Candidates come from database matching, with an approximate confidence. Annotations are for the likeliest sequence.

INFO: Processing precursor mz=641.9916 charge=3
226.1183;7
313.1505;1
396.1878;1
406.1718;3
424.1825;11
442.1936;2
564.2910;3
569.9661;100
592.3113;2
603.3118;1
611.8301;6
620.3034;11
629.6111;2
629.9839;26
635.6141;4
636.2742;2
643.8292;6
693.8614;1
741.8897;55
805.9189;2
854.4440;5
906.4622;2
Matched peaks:
569.97 → y15+++
741.89 → y13++
620.30 → b6-H2O
424.18 → b4-H2O
611.83 → y11-CH4SO++
643.83 → y11++
854.44 → y15++
805.92 → y14++
442.19 → b4
313.15 → internal SPQ
Proposed peptide: ESPQPVPTLNDQM(+15.99)ARPK
Match probability: 0.90
Precursor mass error: +0.5 ppm | Explained intensity: 79% | Neutral mass: 1922.953 Da

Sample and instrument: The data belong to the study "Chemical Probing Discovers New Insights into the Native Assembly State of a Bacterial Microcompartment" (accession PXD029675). The sample analysed here came from Salmonella enterica subsp. enterica serovar Typhimurium str. LT2. Sample conditions: strain: LT2; treatment: DSSO cross-linker. The enzyme used for digestion was trypsin. Spectra were acquired by CID fragmentation; the instrument was Orbitrap Fusion Lumos.